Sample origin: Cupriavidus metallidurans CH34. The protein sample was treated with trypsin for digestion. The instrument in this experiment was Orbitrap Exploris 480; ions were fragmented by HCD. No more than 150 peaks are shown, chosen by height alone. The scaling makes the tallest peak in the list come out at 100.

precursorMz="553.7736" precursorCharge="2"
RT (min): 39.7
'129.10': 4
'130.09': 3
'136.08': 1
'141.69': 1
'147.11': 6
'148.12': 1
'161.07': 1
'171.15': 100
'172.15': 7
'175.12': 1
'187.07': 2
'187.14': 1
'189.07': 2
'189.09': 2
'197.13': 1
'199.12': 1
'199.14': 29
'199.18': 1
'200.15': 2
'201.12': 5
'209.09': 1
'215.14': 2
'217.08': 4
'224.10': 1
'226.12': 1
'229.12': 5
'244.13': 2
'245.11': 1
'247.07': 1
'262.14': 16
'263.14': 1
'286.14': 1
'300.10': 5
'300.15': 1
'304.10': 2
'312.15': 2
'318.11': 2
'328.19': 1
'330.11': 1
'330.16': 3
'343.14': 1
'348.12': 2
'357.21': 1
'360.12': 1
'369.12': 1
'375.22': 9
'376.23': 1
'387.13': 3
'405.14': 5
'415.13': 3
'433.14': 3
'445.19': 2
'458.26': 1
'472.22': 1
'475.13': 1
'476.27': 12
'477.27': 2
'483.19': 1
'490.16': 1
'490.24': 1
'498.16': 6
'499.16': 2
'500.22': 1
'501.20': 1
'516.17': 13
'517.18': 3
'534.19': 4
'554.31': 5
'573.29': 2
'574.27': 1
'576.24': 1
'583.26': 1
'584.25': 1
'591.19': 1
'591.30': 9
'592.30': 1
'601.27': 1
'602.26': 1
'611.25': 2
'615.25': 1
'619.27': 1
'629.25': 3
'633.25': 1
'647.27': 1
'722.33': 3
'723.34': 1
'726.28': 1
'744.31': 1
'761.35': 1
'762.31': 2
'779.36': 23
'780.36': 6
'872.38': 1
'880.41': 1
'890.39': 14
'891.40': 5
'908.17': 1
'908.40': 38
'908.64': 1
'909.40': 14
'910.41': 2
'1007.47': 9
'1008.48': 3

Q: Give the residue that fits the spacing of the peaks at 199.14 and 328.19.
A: Gap of 129.05 observed, consistent with residue mass 129.04 for glutamate (E).

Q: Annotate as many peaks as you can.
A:
y1: 147.11
y2: 262.14
y3: 375.22
y4: 476.27
y5: 591.30
y6: 722.33
y7: 779.36
y8: 908.40
y9: 1007.47
b2: 199.14
b3: 328.19
y1-H2O: 129.10
y1-NH3: 130.09
y2-H2O: 244.13
y2-NH3: 245.11
y3-H2O: 357.21
y4-H2O: 458.26
y5-H2O: 573.29
y5-NH3: 574.27
y7-H2O: 761.35
y8-H2O: 890.39
a2: 171.15
int(GM-CO): 161.07
int(EG): 187.07
int(TI-CO): 187.14
int(GM): 189.07
int(DT-CO): 189.09
int(TI-H2O): 197.13
int(VE-CO): 201.12
int(TI): 215.14
int(DT): 217.08
int(VE): 229.12
int(MD): 247.07
int(VEG): 286.14
int(EGM-H2O): 300.10
int(GMD): 304.10
int(DTI-H2O): 312.15
int(EGM): 318.11
int(MDT-H2O): 330.11
int(DTI): 330.16
int(MDT): 348.12
int(GMDT): 405.14
int(EGMD): 433.14
int(DTID): 445.19
y1 M+1: 148.12
a2 M+1: 172.15
b2 M+1: 200.15
y2 M+1: 263.14
y4 M+1: 477.27
y5 M+1: 592.30
y6 M+1: 723.34
y7 M+1: 780.36
y8-H2O M+1: 891.40
y8 M+1: 909.40
y8 M+2: 910.41
y9 M+1: 1008.48

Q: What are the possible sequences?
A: VVEGMDTIDK, 99%

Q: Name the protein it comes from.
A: Peptidyl-prolyl cis-trans isomerase (ppiA, Q1LPF7), residues 163 to 172.

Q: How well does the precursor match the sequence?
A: m/z calculated: 553.7735. Resulting error: +0.1 ppm.

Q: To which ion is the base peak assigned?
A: The ion a2 gives the peak at m/z 171.15; it corresponds to the first 2 residues (VV), charge 1+, minus CO.

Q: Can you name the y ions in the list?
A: y1, y2, y3, y4, y5, y6, y7, y8 and y9.